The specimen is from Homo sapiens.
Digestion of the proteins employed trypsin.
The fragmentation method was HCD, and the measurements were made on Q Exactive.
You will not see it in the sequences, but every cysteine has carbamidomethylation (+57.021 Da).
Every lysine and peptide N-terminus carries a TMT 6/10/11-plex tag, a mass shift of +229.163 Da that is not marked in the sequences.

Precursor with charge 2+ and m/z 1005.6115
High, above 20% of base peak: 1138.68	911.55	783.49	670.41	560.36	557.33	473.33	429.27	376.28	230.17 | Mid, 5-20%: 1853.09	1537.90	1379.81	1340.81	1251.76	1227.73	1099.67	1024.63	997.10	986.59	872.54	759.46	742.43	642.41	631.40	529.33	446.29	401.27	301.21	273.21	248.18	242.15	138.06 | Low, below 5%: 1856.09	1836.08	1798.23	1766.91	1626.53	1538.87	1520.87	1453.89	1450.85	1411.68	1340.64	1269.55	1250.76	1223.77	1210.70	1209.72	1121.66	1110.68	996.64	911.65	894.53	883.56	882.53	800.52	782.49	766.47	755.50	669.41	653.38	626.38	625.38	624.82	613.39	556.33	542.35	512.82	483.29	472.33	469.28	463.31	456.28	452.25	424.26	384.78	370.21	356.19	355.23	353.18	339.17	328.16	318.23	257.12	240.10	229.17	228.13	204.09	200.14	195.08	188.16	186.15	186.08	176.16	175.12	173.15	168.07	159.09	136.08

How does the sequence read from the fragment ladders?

The precursor ion at m/z 1005.6115 carries charge 2+, so its neutral mass is 2009.208 Da.

From the C-terminus, the y series, with water plus one proton (19.018) as its origin:
y1 376.28: +357.26 = K(+229.16)
y2 473.33: +97.05 = P
y3 560.36: +87.03 = S
y4 631.40: +71.04 = A
y5 759.46: +128.06 = Q
y6 872.54: +113.08 = L/I
y7 986.59: +114.05 = N
y8 1099.67: +113.08 = L/I
y9 1227.73: +128.06 = Q
y10 1340.81: +113.08 = L/I
y11 1453.89: +113.08 = L/I
Gap from the last y ion to MH+: 556.33 = a gap (residues unknown)

b series from the N-terminal end, starting value H+ (1.007):
b1 301.21: +300.20 = A with the terminal +229.16
b2 429.27: +128.06 = Q
b3 557.33: +128.06 = Q
b4 670.41: +113.08 = L/I
b5 783.49: +113.08 = L/I
b6 911.55: +128.06 = Q
b7 1024.63: +113.08 = L/I
b8 1138.68: +114.05 = N
b9 1251.76: +113.08 = L/I
b10 1379.81: +128.05 = Q
b11 1450.85: +71.04 = A
b12 1537.90: +87.05 = S
Delta mass, final b ion to full peptide (MH+ minus water): 454.31 = a gap (could be K(+229.16) + P, in either order)

Matched peptide: AQQIIQLNIQASPK. Calculated mass: 2009.204 Da. Caveat: nothing in these steps tells L from I.

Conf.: 99%
Fragment ions:
* 376.28 = y1
* 473.33 = y2
* 560.36 = y3
* 631.40 = y4
* 759.46 = y5
* 872.54 = y6
* 986.59 = y7
* 1099.67 = y8
* 1227.73 = y9
* 1340.81 = y10
* 1453.89 = y11
* 301.21 = b1
* 429.27 = b2
* 557.33 = b3
* 670.41 = b4
* 783.49 = b5
* 911.55 = b6
* 1024.63 = b7
* 1138.68 = b8
* 1251.76 = b9
* 1379.81 = b10
* 1450.85 = b11
* 1537.90 = b12
* 542.35 = y3-H2O
* 613.39 = y4-H2O
* 742.43 = y5-NH3
* 1209.72 = y9-H2O
* 1210.70 = y9-NH3
* 653.38 = b4-NH3
* 766.47 = b5-NH3
* 894.53 = b6-NH3
* 1121.66 = b8-NH3
* 1520.87 = b12-NH3
* 273.21 = a1
* 401.27 = a2
* 529.33 = a3
* 642.41 = a4
* 755.50 = a5
* 883.56 = a6
* 996.64 = a7
* 1223.77 = a9
* 997.10 = precursor-NH3²⁺
* 200.14 = LN-CO internal
* 228.13 = LN internal
* 242.15 = QI internal
* 257.12 = QQ internal
* 355.23 = QII internal
* 356.19 = QLN internal
* 370.21 = QQI internal
* 469.28 = IQLN internal
* 483.29 = QQII internal
* 230.17 = intact tag